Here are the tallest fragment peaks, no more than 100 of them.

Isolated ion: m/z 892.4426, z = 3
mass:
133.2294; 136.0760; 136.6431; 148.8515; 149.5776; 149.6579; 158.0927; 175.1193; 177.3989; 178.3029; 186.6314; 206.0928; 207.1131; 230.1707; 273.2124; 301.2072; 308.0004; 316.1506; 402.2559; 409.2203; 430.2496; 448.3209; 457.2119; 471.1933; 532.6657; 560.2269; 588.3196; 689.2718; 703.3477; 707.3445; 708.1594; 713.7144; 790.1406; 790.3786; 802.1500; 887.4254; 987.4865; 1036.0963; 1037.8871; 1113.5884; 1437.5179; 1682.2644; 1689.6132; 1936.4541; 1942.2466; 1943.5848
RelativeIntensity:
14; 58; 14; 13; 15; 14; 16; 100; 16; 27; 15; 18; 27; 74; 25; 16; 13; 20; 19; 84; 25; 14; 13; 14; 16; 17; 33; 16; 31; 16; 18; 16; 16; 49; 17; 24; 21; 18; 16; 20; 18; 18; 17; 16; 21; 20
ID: [TMT6plex]-AESADSLGSEDRDLLYSIDAYR, probability 90%
Mods: a TMT 6/10/11-plex tag on the N-terminus | Chemical formula: C111[13C]4H180N29[15N]O43 | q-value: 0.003 | Source protein: Anillin (Anln, Q8K298) | Position in protein: 651-672 | Residues the ladder does not order: S3-A4, L7-D13, Y16-D19, A20-Y21
Labelled peaks: 175.1193 is y1 | 409.2203 is y3 | 230.1707 is cleaved tag | 136.0760 is immonium Y | 790.3786 is b6 | 588.3196 is b4 | 703.3477 is b5 | 273.2124 is a1 | 430.2496 is b2 | 887.4254 is y7 | 1113.5884 is y9 | 316.1506 is int(DSL) | 402.2559 is a2 | 158.0927 is y1-NH3 | 301.2072 is b1

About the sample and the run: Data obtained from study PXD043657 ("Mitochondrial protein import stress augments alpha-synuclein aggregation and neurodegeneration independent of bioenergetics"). Sample organism: Mus musculus. Experimental condition: material: spinal cord, Triton X-100 insoluble fraction; extract: 0.5% Triton X-100 insoluble fraction. Enzyme used for proteolysis: trypsin. Spectrometer: Orbitrap Fusion Lumos.